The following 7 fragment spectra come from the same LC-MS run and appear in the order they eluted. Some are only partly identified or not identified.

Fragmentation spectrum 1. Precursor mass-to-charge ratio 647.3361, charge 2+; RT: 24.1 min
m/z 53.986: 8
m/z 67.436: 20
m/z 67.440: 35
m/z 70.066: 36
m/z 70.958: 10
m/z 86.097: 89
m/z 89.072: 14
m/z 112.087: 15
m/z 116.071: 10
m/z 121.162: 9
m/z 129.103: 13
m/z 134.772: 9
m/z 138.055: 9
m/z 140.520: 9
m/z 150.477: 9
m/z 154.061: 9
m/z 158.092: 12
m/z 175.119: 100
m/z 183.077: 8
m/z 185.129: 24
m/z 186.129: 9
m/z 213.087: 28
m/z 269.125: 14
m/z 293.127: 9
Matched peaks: none
Rank 1: no peptide assigned

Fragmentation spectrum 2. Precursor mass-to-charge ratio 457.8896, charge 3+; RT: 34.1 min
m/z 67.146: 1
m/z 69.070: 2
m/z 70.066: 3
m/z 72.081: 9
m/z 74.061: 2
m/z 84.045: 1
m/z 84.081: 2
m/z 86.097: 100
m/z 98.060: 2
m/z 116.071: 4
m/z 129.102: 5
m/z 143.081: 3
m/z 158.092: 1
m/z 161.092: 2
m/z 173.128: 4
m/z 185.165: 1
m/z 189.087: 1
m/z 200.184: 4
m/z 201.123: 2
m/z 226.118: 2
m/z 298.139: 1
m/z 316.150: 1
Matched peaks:
  129.10 y1-H2O
  84.08 immonium K-NH3
  74.06 y1 2+
  84.05 immonium E-H2O
Rank 1: EEKRYFEENK
Certainty: 45%
Other contenders: none close

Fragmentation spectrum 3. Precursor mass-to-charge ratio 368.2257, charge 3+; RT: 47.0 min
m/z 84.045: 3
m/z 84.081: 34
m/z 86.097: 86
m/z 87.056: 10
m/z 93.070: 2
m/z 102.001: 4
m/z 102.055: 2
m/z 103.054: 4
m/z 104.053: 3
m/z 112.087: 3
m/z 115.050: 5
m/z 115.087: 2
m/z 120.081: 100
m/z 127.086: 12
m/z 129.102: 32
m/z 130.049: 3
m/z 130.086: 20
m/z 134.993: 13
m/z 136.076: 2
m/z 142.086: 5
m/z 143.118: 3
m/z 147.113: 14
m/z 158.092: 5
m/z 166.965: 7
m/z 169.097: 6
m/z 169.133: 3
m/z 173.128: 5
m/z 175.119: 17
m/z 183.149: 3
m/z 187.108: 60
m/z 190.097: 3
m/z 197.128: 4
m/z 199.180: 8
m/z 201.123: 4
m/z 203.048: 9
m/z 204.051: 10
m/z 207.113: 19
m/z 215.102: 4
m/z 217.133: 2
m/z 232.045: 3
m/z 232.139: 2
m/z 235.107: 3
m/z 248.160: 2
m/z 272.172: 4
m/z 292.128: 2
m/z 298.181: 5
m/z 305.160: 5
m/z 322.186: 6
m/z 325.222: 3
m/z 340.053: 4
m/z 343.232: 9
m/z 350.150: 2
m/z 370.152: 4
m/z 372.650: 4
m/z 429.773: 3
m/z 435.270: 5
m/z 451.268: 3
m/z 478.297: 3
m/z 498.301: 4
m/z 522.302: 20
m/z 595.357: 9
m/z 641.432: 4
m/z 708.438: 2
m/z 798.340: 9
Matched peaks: none
Rank 1: not identified

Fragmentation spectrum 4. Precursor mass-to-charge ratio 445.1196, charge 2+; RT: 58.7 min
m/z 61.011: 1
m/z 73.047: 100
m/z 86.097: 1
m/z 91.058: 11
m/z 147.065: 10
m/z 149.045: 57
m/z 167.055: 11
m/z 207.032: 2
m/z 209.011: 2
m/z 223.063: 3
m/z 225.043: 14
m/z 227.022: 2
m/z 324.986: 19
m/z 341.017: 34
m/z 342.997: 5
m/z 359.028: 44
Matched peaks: none
Rank 1: no reliable match

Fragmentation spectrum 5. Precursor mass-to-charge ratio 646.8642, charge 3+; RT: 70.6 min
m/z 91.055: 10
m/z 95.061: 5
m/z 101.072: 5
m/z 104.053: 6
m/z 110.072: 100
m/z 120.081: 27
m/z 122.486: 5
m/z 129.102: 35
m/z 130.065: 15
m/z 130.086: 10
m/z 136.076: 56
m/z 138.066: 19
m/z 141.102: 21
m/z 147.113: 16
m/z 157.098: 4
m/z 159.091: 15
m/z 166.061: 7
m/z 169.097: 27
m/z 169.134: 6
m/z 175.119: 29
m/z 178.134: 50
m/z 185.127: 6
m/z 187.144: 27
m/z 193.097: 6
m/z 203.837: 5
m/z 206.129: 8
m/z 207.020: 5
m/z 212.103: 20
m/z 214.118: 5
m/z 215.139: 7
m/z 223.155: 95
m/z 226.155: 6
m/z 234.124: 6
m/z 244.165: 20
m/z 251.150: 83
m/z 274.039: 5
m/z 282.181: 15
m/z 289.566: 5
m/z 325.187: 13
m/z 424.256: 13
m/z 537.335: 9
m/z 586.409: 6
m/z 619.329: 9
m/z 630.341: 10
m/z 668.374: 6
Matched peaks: none
Rank 1: none found

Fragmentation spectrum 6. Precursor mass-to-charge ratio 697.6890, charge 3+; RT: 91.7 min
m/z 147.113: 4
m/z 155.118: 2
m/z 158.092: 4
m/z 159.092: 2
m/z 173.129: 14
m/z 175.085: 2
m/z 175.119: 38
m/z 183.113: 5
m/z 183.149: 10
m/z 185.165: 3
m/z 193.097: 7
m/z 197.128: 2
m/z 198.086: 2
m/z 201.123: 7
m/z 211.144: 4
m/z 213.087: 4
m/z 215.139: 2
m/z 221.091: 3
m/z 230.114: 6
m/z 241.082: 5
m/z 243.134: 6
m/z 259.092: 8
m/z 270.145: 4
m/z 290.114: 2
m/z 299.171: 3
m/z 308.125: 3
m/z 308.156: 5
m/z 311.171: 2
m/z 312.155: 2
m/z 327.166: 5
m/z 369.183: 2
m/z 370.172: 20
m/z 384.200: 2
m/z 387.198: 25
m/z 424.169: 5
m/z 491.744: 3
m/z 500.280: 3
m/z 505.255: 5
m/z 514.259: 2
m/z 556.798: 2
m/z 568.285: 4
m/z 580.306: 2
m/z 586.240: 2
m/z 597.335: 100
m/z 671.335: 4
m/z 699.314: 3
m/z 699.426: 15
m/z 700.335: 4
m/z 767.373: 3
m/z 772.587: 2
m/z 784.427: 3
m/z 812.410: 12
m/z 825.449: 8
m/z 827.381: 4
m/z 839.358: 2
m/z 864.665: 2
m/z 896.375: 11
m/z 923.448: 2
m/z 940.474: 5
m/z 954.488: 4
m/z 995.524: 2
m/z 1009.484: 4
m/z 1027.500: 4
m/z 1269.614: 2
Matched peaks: none
Rank 1: no confident match

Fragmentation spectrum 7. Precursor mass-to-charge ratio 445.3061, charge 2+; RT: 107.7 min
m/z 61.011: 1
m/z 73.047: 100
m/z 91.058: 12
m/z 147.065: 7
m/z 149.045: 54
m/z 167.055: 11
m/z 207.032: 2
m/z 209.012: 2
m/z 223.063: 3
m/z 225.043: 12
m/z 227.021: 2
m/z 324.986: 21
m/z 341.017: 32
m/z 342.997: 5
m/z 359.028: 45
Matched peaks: none
Rank 1: unknown

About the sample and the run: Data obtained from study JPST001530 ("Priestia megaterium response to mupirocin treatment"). Source organism: Priestia megaterium NBRC 15308 = ATCC 14581. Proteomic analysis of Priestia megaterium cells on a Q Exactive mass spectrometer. Conditions of this sample: strain: NBRC 15308 (ATCC 14581). The protease used was trypsin. Spectra from Q Exactive.